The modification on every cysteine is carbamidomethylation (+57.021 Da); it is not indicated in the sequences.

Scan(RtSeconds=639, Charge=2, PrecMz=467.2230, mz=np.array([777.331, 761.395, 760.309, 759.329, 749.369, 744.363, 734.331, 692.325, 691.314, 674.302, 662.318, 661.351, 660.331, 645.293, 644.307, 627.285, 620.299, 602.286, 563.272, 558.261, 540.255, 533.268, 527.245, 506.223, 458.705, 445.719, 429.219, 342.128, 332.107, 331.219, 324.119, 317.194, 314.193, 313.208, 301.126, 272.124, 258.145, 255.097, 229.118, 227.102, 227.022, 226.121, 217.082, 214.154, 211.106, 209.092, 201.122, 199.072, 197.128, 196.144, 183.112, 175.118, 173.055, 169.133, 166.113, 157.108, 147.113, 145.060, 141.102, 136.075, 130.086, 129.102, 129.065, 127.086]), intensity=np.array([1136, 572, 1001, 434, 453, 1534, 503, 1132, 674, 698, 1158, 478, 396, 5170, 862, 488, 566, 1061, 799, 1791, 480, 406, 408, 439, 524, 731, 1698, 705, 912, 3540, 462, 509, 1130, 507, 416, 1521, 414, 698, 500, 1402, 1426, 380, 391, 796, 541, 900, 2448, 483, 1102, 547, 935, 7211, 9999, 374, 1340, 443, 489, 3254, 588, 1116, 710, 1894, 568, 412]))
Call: [Carbamyl]-EVSEDRR - 90%
Modified residues: carbamylation on the N-terminus; Mass error: +0.3 ppm; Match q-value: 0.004; Protein: Epiplakin (EPPK1, P58107); Measured neutral mass: 932.431 Da
Fragment ions: b1 = 173.055, y1 = 175.118, y5-NH3 = 645.293, y2 = 331.219, a1 = 145.060, y4-NH3 = 558.261, y3-NH3 = 429.219, y6-NH3 = 744.363, b2 = 272.124, y5 = 662.318, y2-NH3 = 314.193, SED internal = 332.107, y5-H2O = 644.307, y6 = 761.395, parent-NH3²⁺ = 458.705, y2-H2O = 313.208, SE-H2O internal = 199.072, y1-H2O = 157.108, b6 = 759.329, SE internal = 217.082

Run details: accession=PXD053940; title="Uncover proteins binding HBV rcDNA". The sample derives from Homo sapiens. Recorded for this sample: strain: HepG2-NTCP-K7; material: cell extract; time: 5 min; extract: streptavidin bead pull-down, urea elution. The protein sample was treated with trypsin for digestion. Precursors were fragmented using HCD; instrument: Orbitrap Exploris 480.